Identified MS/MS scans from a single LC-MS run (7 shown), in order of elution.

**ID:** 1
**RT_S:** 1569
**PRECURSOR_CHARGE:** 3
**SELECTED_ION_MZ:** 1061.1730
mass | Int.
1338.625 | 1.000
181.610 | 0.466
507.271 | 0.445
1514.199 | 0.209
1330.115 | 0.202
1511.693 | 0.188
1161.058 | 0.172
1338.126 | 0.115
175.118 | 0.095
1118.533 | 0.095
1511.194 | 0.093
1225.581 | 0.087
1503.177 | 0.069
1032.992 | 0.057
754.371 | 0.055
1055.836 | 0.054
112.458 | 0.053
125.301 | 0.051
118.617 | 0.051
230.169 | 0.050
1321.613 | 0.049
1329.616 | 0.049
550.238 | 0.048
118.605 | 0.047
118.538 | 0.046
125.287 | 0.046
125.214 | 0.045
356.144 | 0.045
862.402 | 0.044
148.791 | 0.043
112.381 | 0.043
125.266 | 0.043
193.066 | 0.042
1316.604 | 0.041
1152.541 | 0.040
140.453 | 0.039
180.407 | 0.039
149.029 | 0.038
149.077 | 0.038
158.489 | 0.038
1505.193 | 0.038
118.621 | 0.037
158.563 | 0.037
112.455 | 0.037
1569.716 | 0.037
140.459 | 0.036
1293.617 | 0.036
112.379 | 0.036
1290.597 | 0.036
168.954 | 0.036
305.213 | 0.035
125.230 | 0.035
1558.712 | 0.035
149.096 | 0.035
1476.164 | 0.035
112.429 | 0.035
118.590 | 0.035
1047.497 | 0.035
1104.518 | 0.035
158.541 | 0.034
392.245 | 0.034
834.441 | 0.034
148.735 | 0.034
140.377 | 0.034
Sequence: (tmtpro)-SDPEELREPQQSFSEAQQQLC(cam)NTR
Estimated confidence: probable
Bond coverage: 7 of 23
Peak labels: {"y1+": 175.118, "y4+": 550.238, "y8+": 1047.497, "y9+": 1118.533, "y22++": 1338.126, "b1+": 392.245, "b2+": 507.271, "b5+": 862.402, "y11-H2O+": 1316.604, "y22-NH3++": 1329.616, "whole tag": 305.213}

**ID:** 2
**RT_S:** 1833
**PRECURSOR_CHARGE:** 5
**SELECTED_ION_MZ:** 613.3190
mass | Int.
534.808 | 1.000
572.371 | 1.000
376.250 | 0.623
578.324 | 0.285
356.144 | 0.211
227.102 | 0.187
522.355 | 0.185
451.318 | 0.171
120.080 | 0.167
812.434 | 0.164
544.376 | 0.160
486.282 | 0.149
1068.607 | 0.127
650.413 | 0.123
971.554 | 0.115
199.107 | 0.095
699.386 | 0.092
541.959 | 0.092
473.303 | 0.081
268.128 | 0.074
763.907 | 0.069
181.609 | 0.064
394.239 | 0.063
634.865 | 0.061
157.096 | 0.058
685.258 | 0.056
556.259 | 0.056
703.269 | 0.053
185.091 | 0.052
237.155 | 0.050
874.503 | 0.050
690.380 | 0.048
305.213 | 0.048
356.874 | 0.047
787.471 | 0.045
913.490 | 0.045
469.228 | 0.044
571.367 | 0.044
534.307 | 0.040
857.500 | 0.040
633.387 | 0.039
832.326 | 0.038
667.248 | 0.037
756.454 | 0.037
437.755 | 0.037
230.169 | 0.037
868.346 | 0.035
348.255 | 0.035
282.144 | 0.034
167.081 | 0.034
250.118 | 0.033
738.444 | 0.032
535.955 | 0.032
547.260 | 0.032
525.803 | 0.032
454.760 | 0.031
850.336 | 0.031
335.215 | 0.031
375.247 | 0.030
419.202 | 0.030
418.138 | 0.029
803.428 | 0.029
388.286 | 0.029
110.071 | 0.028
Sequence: (tmtpro)-APVPSTC(cam)SSTFPEELSPPSHQAK(tmtpro)
Estimated confidence: confident
Bond coverage: 17 of 22
Peak labels: {"y1+": 451.318, "y2+": 522.355, "y3+": 650.413, "y4+": 787.471, "y4++": 394.239, "y5+": 874.503, "y5++": 437.755, "y6+": 971.554, "y6++": 486.282, "y7+": 1068.607, "y7++": 534.808, "y7+++": 356.874, "y8++": 578.324, "y9++": 634.865, "y10++": 699.386, "y11++": 763.907, "y12++": 812.434, "y12+++": 541.959, "b1+": 376.250, "b2+": 473.303, "b3+": 572.371, "b5+": 756.454, "b6+": 857.500, "y3-NH3+": 633.387, "y7-H2O++": 525.803, "y10-H2O++": 690.380, "y12-H2O++": 803.428, "b5-H2O+": 738.444, "a1+": 348.255, "a3+": 544.376, "int(PS-CO)": 157.096, "int(PS-H2O)": 167.081, "int(PS)": 185.091, "int(PE-CO)": 199.107, "int(PE)": 227.102, "int(SPP)": 282.144, "int(PEE)": 356.144, "int(PPSH)": 419.202, "int(PEEL)": 469.228, "int(PPSHQ)": 547.260, "int(PEELS)": 556.259, "imm H": 110.071, "imm F": 120.080, "whole tag": 305.213}

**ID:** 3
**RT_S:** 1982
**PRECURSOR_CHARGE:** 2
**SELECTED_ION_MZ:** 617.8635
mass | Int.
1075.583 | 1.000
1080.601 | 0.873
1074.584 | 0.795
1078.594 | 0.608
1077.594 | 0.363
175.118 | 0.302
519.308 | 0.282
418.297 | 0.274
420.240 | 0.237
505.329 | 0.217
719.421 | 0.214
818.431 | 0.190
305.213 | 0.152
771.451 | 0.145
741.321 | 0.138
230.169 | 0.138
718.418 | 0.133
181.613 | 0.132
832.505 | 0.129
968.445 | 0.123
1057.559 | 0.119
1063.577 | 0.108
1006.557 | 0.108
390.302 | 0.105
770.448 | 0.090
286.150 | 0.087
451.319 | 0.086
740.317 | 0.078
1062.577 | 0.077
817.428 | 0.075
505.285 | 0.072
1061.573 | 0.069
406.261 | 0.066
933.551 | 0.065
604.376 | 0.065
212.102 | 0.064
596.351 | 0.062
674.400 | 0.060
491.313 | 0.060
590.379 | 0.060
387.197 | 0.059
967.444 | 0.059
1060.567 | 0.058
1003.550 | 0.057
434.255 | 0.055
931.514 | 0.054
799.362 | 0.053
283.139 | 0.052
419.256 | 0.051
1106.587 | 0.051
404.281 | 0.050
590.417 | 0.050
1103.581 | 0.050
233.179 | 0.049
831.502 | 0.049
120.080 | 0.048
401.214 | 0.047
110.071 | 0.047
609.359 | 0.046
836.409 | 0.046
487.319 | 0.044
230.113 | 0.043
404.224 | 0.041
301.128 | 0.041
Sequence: (tmtpro)-IWNLTQR
Estimated confidence: probable
Bond coverage: 5 of 6
Peak labels: {"y1+": 175.118, "y3+": 404.224, "y6+": 817.428, "b1+": 418.297, "b2+": 604.376, "b3+": 718.418, "b4+": 831.502, "y2-NH3+": 286.150, "y3-NH3+": 387.197, "a1+": 390.302, "whole tag": 305.213}

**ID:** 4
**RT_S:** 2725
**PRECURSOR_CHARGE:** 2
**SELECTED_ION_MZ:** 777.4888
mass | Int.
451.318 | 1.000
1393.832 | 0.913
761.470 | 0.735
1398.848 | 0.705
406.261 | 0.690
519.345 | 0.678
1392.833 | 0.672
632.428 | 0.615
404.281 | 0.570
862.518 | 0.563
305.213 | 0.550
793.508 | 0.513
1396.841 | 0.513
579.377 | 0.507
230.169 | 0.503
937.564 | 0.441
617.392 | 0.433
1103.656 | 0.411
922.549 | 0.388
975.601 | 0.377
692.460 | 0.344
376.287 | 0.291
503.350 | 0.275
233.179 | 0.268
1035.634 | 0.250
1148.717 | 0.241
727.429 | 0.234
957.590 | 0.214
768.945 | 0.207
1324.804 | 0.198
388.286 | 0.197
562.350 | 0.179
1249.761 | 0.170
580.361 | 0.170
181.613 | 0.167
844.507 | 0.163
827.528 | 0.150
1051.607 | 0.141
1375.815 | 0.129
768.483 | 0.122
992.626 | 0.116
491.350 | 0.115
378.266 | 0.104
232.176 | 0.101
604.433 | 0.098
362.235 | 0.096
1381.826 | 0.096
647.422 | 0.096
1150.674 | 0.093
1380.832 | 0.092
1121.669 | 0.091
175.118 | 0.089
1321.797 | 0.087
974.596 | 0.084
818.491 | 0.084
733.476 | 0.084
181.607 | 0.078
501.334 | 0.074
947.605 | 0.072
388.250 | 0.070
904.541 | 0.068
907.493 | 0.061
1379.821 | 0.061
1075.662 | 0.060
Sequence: (tmtpro)-TLLETLQK(tmtpro)
Estimated confidence: confident
Bond coverage: 7 of 7
Peak labels: {"y1+": 451.318, "y2+": 579.377, "y3+": 692.460, "y4+": 793.508, "y5+": 922.549, "y6+": 1035.634, "y7+": 1148.717, "b1+": 406.261, "b2+": 519.345, "b3+": 632.428, "b4+": 761.470, "b5+": 862.518, "b6+": 975.601, "b7+": 1103.656, "y2-NH3+": 562.350, "y4-H2O++": 388.250, "y5-H2O+": 904.541, "b2-H2O+": 501.334, "b5-H2O+": 844.507, "b6-H2O+": 957.590, "a1+": 378.266, "a2+": 491.350, "a3+": 604.433, "a4+": 733.476, "a6+": 947.605, "a7+": 1075.662, "parent-H2O++": 768.483, "whole tag": 305.213}
Probable co-eluting peptide: (tmtpro)-VVNPLFEK(tmtpro)/2 at m/z 777.48, with b2+ 503.350, y2+ 580.361, b3+ 617.392, y3+ 727.429, b5+ 827.528, y5+ 937.564, b6+ 974.596, y6+ 1051.607, y7+ 1150.674

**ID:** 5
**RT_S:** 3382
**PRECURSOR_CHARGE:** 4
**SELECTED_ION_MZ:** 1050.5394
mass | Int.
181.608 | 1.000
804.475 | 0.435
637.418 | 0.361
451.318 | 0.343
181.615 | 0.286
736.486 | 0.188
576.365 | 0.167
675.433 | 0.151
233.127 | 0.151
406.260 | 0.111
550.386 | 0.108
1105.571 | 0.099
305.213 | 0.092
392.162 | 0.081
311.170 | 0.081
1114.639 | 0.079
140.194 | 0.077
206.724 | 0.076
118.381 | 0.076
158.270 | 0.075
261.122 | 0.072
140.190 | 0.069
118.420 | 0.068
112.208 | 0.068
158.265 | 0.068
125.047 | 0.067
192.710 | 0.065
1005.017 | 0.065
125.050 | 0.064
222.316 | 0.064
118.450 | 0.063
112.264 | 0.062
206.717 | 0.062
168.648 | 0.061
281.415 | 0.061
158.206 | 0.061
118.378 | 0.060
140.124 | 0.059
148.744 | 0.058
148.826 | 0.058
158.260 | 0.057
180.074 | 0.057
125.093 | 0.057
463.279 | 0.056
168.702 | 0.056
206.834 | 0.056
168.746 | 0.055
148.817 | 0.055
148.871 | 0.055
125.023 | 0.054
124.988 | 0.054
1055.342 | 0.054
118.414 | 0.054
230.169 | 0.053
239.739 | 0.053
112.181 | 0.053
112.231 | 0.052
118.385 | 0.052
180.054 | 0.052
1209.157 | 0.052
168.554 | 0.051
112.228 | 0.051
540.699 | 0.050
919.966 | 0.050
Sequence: (tmtpro)-TGLVEPVNVVDNGDGTHTVTYTPSQEGPYMVSVK(tmtpro)
Estimated confidence: probable
Bond coverage: 11 of 33
Peak labels: {"y1+": 451.318, "y2+": 550.386, "y3+": 637.418, "y4+": 736.486, "b1+": 406.260, "b2+": 463.279, "b3+": 576.365, "b4+": 675.433, "b5+": 804.475, "b8+": 1114.639, "b17++": 1005.017, "int(PVN)": 311.170, "int(PYM)": 392.162, "whole tag": 305.213}

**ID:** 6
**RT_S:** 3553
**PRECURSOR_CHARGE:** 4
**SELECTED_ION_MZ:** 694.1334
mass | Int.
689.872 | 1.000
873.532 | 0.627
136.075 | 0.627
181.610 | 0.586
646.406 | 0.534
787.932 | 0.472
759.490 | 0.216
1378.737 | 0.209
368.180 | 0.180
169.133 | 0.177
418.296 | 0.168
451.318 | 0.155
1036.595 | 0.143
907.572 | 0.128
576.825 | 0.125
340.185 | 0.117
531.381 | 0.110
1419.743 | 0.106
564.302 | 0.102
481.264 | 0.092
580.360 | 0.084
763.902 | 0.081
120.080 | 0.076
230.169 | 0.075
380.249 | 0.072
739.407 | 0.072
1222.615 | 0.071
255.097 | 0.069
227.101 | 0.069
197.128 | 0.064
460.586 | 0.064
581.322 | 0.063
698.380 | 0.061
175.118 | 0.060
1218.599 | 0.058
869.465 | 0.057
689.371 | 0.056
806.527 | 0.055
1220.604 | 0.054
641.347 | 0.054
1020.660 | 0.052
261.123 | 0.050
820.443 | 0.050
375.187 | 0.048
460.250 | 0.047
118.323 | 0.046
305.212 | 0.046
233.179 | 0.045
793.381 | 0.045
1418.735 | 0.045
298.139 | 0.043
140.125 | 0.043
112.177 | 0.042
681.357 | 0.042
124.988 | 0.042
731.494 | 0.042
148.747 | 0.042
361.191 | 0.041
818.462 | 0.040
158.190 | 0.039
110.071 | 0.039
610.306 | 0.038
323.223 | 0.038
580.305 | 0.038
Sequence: (tmtpro)-IIDINYYPVPEAC(cam)LSNK(tmtpro)R
Estimated confidence: confident
Bond coverage: 12 of 17
Peak labels: {"y1+": 175.118, "y7++": 576.825, "y8++": 641.347, "y9+": 1378.737, "y9++": 689.872, "y9+++": 460.250, "y10++": 739.407, "y11++": 787.932, "y12++": 869.465, "b1+": 418.296, "b2+": 531.381, "b3+": 646.406, "b4+": 759.490, "b5+": 873.532, "b6+": 1036.595, "y9-NH3++": 681.357, "a4+": 731.494, "int(PV-CO)": 169.133, "int(PV)": 197.128, "int(PE)": 227.101, "int(YP)": 261.123, "int(PEA)": 298.139, "imm Y": 136.075, "whole tag": 305.212, "y9+++ 13C": 460.586}

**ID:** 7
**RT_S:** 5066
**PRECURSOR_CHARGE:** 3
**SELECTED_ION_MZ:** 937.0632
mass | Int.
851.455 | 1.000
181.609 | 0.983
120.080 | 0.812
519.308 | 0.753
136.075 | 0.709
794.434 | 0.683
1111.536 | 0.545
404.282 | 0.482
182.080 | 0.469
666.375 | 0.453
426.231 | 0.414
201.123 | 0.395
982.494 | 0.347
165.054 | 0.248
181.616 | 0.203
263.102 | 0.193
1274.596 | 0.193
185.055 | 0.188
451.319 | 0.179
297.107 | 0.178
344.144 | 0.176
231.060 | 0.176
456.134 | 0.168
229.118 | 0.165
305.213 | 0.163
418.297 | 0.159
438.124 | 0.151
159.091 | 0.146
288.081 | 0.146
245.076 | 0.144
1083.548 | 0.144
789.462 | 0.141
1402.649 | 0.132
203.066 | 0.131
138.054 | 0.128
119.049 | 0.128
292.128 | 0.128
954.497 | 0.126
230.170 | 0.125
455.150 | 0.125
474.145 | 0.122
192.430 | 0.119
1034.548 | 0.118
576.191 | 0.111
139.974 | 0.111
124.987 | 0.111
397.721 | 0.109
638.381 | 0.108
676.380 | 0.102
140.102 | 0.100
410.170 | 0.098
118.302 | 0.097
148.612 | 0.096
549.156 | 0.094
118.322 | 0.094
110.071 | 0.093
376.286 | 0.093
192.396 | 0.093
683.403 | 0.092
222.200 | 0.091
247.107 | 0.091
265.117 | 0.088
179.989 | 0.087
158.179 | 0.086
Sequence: (tmtpro)-VDFQGMEYQGGDDEFFDLDDY
Estimated confidence: confident
Bond coverage: 11 of 20
Peak labels: {"y1+": 182.080, "y2+": 297.107, "b1+": 404.282, "b2+": 519.308, "b3+": 666.375, "b4+": 794.434, "b5+": 851.455, "b6+": 982.494, "b7+": 1111.536, "b8+": 1274.596, "b9+": 1402.649, "a1+": 376.286, "a3+": 638.381, "a6+": 954.497, "a7+": 1083.548, "int(DL-CO)": 201.123, "int(DD-CO)": 203.066, "int(DL)": 229.118, "int(DD)": 231.060, "int(DE)": 245.076, "int(DF)": 263.102, "int(GDD)": 288.081, "int(YQ)": 292.128, "int(DLD)": 344.144, "int(FFD)": 410.170, "imm F": 120.080, "imm Y": 136.075, "whole tag": 305.213}

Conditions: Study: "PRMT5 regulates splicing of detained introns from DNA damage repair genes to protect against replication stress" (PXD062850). Sample species: Homo sapiens. Experimental condition: material: Merkel cell carcinoma cells. Proteolysis: trypsin. The instrument in this experiment was Orbitrap Eclipse; ions were fragmented by HCD.